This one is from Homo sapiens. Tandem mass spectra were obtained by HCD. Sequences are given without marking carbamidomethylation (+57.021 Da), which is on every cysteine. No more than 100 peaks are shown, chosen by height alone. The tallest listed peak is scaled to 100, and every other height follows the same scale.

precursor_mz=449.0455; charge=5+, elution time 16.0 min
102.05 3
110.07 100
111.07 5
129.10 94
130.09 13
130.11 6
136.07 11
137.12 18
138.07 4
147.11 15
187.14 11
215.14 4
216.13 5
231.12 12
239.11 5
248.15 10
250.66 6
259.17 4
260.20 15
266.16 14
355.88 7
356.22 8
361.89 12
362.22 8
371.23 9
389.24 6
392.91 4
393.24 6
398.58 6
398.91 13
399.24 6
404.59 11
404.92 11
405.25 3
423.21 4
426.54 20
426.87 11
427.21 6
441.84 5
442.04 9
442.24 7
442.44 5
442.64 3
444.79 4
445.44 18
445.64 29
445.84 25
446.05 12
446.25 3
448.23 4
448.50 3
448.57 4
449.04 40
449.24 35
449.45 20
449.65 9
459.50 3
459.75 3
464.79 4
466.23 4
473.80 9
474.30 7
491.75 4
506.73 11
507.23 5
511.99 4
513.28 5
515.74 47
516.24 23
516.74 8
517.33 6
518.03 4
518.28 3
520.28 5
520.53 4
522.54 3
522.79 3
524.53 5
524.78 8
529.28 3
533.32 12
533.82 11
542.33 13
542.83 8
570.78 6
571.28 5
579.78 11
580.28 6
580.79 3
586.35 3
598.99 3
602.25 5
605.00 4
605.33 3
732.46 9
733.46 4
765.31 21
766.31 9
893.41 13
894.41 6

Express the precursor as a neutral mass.
The calculation (m/z − 1.00728) × 5 returns 2240.191 Da.

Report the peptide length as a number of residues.
Its length is 19 residues.

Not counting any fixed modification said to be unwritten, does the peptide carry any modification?
No modifications to list.

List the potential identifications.
HKYSGREGDKHTLSKKELK - secure, 99%

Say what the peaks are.
imm E 102.05, imm H 110.07, imm H iso1 111.07, y1-H2O 129.10, y1-NH3 130.09, y1-H2O iso1 130.11, imm Y 136.07, y1 147.11, TL-CO internal 187.14, TL internal 215.14, SK internal 216.13, HT internal 239.11, b2-H2O 248.15, y4-NH3++ 250.66, y4++ 259.17, y2 260.20, b2 266.16, y9+++ 361.89, y9+++ iso1 362.22, y3-H2O 371.23, y3 389.24, y10+++ 404.59, y10+++ iso1 404.92, y10+++ iso2 405.25, precursor-H2O^5 445.44, precursor-NH3^5 445.64, precursor-NH3^5 iso1 445.84, precursor-NH3^5 iso2 446.05, precursor-NH3^5 iso3 446.25, precursor^5 449.04, precursor^5 iso1 449.24, precursor^5 iso2 449.45, precursor^5 iso3 449.65, y8-H2O++ 464.79, b12+++ 466.23, y8++ 473.80, y8++ iso1 474.30, b9-H2O++ 506.73, b9-NH3++ 507.23, b9++ 515.74, b9++ iso1 516.24, b9++ iso2 516.74, y4 517.33, y9-H2O++ 533.32, y9-H2O++ iso1 533.82, y9++ 542.33, y9++ iso1 542.83, b10-H2O++ 570.78, b10-H2O++ iso1 571.28, b10++ 579.78, b10++ iso1 580.28, b10++ iso2 580.79, y16+++ 605.00, y16+++ iso1 605.33, y6 732.46, y6 iso1 733.46

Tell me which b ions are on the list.
b2, b9, b10 and b12.

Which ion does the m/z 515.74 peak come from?
The peak at m/z 515.74 belongs to b9++, i.e. the first 9 residues (HKYSGREGD), charge 2+.

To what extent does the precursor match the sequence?
The m/z should be 449.0478 in theory, so the error is -5.1 ppm.